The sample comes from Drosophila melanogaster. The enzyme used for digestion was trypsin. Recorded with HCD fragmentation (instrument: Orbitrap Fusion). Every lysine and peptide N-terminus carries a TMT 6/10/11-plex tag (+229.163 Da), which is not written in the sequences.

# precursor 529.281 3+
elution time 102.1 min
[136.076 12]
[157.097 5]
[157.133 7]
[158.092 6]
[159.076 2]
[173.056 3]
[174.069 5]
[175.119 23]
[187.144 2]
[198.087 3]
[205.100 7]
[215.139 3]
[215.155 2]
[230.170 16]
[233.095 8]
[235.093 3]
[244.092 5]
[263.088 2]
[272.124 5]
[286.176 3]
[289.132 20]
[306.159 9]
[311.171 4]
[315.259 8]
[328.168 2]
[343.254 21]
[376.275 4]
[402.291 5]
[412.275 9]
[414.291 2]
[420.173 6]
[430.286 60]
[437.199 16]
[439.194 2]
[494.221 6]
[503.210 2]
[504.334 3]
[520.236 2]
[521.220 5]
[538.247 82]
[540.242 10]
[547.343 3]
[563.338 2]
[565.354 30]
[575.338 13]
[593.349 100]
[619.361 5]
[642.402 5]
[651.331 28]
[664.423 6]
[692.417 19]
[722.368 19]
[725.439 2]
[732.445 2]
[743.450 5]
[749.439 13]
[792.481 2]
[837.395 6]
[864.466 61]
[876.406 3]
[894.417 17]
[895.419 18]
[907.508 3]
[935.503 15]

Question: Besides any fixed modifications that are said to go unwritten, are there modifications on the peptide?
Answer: No, nothing to report.

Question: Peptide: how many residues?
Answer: 12 residues.

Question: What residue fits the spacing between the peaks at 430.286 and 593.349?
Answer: The difference is 163.063, which corresponds to tyrosine (Y), residue mass 163.063.

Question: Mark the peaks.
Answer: {"136.076": "imm(Y)", "157.097": "internal VG", "158.092": "y1-NH3", "173.056": "internal GD", "175.119": "y1", "187.144": "internal IT-CO", "205.100": "internal TM-CO", "215.139": "internal IT", "230.170": "whole tag", "233.095": "internal TM", "235.093": "internal MM-CO", "244.092": "internal GDA", "263.088": "internal MM", "272.124": "internal VGD", "286.176": "internal AIT", "289.132": "y2-NH3", "306.159": "y2", "315.259": "a1", "343.254": "b1", "402.291": "a2", "412.275": "b2-H2O", "420.173": "y3-NH3", "430.286": "b2", "437.199": "y3", "520.236": "y4-H2O", "521.220": "y4-NH3", "538.247": "y4", "565.354": "a3", "575.338": "b3-H2O", "593.349": "b3", "651.331": "y5", "664.423": "a4", "692.417": "b4", "722.368": "y6", "749.439": "b5", "837.395": "y7", "864.466": "b6", "876.406": "y8-H2O", "894.417": "y8", "895.419": "y8 isotope", "907.508": "a7", "935.503": "b7"}

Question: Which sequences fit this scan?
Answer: {"LSYVGDAITMMR": "99%"}

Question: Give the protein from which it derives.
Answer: Uroporphyrinogen decarboxylase (Urod, Q9V595), residues 126 to 137.

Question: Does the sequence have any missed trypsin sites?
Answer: There are none.